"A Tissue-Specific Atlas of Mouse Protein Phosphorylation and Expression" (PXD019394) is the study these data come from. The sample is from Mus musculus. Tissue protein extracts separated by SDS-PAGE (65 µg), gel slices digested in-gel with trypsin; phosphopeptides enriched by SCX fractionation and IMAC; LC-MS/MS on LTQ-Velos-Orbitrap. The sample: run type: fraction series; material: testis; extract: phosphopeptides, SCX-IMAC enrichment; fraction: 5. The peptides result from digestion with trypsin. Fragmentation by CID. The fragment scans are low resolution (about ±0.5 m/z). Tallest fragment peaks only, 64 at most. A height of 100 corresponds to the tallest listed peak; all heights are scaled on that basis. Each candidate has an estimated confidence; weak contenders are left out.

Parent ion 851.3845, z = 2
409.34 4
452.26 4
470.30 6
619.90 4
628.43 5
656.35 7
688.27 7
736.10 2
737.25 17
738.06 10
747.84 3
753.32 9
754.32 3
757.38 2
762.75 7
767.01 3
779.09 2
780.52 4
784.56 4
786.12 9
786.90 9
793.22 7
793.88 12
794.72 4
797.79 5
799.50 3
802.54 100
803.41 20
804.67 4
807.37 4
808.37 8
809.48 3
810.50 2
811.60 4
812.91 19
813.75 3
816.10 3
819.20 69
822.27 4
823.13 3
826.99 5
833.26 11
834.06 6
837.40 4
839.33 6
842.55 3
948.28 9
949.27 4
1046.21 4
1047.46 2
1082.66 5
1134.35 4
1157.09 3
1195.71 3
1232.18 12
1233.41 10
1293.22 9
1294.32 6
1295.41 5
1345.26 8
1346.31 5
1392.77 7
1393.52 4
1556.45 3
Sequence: VEKIGEGT(ph)Y(ph)GVVYK [0.98]
Formula: C71H114N16O28P2; Monoisotopic mass: 1700.7464 Da; Mass error: +4.7 ppm; Intensity explained: 43%; Cleavages seen: 7 of 13; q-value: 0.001; Neutral mass: 1700.754 Da; Residues the ladder does not order: V1-E2, G5-E6, G7-T8, Y9-V11, Y13-K14
Explained peaks:
mz,ion
409.34,y3
452.26,b4-H2O
470.30,b4
628.43,a6
656.35,b6
737.25,y12++
753.32,y13-H3PO4++
802.54,p-H3PO4++
808.37,y6
809.48,y6 isotope
842.55,p-H2O++
948.28,y8-H3PO4
949.27,y8-H3PO4 isotope
1134.35,y10-H3PO4
1195.71,b11-H3PO4
1232.18,y10
1293.22,b11
1294.32,b11 isotope
1345.26,y11
1346.31,y11 isotope
1392.77,b12